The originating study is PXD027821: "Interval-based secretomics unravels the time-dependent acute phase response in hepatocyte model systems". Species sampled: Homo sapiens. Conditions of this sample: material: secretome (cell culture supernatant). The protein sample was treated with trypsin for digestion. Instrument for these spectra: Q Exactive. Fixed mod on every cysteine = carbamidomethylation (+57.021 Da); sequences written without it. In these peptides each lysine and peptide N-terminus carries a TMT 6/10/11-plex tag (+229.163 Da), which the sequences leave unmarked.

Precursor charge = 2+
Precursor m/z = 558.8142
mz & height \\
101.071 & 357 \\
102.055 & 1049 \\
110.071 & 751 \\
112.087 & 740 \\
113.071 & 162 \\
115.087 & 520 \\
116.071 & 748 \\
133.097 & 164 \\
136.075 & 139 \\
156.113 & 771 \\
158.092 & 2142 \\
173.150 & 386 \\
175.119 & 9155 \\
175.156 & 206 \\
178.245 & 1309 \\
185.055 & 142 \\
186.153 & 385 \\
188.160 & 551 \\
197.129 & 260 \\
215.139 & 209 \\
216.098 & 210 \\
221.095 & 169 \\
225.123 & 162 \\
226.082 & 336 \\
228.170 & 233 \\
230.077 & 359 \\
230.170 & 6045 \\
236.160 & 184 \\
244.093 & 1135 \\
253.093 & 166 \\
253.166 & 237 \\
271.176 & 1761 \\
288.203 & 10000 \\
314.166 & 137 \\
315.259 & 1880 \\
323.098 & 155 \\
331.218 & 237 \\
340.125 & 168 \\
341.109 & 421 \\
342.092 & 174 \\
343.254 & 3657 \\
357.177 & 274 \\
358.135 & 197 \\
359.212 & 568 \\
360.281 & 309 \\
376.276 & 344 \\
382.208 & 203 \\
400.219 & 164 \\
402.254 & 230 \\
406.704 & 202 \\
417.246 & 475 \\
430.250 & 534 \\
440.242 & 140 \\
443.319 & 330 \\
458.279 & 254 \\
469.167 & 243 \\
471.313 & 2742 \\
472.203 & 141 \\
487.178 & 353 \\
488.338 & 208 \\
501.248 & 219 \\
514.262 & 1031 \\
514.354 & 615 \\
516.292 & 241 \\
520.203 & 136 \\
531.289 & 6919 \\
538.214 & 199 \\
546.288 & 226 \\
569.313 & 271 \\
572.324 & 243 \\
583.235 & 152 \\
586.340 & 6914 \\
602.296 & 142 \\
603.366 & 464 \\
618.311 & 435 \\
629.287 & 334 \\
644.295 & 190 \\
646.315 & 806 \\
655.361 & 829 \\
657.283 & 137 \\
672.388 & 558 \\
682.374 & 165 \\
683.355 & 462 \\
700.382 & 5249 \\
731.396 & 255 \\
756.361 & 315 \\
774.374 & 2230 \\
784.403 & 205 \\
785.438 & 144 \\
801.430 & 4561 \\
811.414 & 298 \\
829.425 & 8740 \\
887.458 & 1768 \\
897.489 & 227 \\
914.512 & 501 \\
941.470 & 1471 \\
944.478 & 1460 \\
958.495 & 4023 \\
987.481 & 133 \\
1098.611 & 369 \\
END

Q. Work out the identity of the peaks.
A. 175.119: y1 | 288.203: y2 | 417.246: y3 | 531.289: y4 | 646.315: y5 | 774.374: y6 | 343.254: b1 | 471.313: b2 | 586.340: b3 | 700.382: b4 | 829.425: b5 | 158.092: y1-NH3 | 271.176: y2-NH3 | 400.219: y3-NH3 | 514.262: y4-NH3 | 629.287: y5-NH3 | 756.361: y6-H2O | 569.313: b3-NH3 | 682.374: b4-H2O | 683.355: b4-NH3 | 811.414: b5-H2O | 315.259: a1 | 443.319: a2 | 672.388: a4 | 801.430: a5 | 216.098: internal QD-CO | 230.077: internal DN | 244.093: internal QD | 357.177: internal NEL | 358.135: internal QDN | 472.203: internal DNEL | 487.178: internal QDNE | 101.071: imm(Q) | 102.055: imm(E) | 112.087: imm(R-NH3) | 230.170: cleaved tag

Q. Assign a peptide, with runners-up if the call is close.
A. LQDNELR
Est. probability: 99%

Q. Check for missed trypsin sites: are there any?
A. The peptide contains none.